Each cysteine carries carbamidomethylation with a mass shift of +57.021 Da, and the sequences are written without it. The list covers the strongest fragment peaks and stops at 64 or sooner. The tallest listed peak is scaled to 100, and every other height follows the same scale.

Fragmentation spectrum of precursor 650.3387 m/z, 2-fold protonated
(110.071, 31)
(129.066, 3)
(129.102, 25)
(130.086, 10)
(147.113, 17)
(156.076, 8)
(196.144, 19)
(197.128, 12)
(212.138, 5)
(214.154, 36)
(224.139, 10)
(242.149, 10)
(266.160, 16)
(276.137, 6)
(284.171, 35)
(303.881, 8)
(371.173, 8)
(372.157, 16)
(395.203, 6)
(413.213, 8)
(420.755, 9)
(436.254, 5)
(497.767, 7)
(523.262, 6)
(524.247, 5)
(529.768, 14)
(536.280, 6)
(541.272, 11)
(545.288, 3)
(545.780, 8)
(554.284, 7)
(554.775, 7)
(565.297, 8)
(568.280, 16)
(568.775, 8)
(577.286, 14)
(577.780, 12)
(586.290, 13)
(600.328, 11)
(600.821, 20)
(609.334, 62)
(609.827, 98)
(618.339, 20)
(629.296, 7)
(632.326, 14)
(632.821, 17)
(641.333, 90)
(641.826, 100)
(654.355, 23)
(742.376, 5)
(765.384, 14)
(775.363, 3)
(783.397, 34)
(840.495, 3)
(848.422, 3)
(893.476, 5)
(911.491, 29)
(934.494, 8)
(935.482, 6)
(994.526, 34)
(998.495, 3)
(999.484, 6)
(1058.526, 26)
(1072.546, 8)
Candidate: QIM[Oxidation]KEIQEHK 99%
Elemental formula: C55H94N16O18S
Calculated mass: 1298.6653 Da
Error: -1.9 ppm
Bond coverage: 8 of 9
Protein's organism: Homo sapiens
Order not shown by the fragments: Q1-I2
Fragment ions: 641.83 is p-17(2+); 641.33 is p-18(2+); 214.15 is a(2); 284.17 is y(2); 783.40 is y(6); 994.53 is y(8)-64; 110.07 is H immonium; 911.49 is y(7); 1058.53 is y(8); 129.10 is y(1)-18; 654.36 is y(5); 618.34 is p-64(2+); 147.11 is y(1); 372.16 is b(3)-17; 568.28 is b(9)-18(2+); 266.16 is y(2)-18; 529.77 is y(8)(2+); 577.29 is b(9)(2+); 765.38 is y(6)-18; 541.27 is y(4); 242.15 is b(2); 224.14 is b(2)-18; 130.09 is y(1)-17; 371.17 is b(3)-18; 568.78 is b(9)-17(2+); 413.21 is y(3); 497.77 is y(8)-64(2+); 629.30 is b(5)-17; 999.48 is b(8)-17; 276.14 is internal-M[Oxidation]K; 523.26 is y(4)-18; 395.20 is y(3)-18; 524.25 is y(4)-17; 893.48 is y(7)-18; 742.38 is b(6)-17; 998.50 is b(8)-18

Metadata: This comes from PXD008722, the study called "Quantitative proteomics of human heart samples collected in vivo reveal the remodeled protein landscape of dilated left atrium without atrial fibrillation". Taxonomy: Homo sapiens. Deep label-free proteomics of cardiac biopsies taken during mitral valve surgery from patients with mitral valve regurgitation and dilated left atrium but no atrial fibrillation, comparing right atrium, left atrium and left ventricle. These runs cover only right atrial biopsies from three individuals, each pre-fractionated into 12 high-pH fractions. The sample: material: right atrium biopsy; clinical group: mitral valve regurgitation; fraction: 11. The peptides come from proteins digested with trypsin. The measurements used Q Exactive as the mass spectrometer and HCD for fragmentation.